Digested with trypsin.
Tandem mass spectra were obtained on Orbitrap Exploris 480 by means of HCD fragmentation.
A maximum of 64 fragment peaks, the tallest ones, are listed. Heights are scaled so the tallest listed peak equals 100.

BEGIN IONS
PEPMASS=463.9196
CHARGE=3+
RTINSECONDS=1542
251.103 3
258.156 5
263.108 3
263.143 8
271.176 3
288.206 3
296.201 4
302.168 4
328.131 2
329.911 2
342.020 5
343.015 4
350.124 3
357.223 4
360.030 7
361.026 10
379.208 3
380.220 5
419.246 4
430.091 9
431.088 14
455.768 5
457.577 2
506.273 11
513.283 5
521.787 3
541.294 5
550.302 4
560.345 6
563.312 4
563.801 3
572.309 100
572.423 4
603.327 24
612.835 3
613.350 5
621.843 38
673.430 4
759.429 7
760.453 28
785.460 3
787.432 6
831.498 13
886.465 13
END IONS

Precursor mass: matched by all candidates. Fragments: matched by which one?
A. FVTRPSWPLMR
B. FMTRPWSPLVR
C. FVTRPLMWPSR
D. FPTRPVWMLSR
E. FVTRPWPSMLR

E, which is FVTRPWPSMLR. b and y ions with a match: 5 for A, 1 for B, 4 for C, 2 for D and 10 for E.

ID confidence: confident
Marked peaks: 258.16 int. TR; 271.18 y2-NH3+; 288.21 y2+; 302.17 y5++; 357.22 int. VTR; 419.25 y3+; 506.27 y4+; 521.79 y8++; 563.31 y9-H2O++; 563.80 y9-NH3++; 572.31 y9++; 603.33 y5+; 612.84 y10-H2O++; 621.84 y10++; 759.43 a6+; 787.43 b6+; 886.47 y7+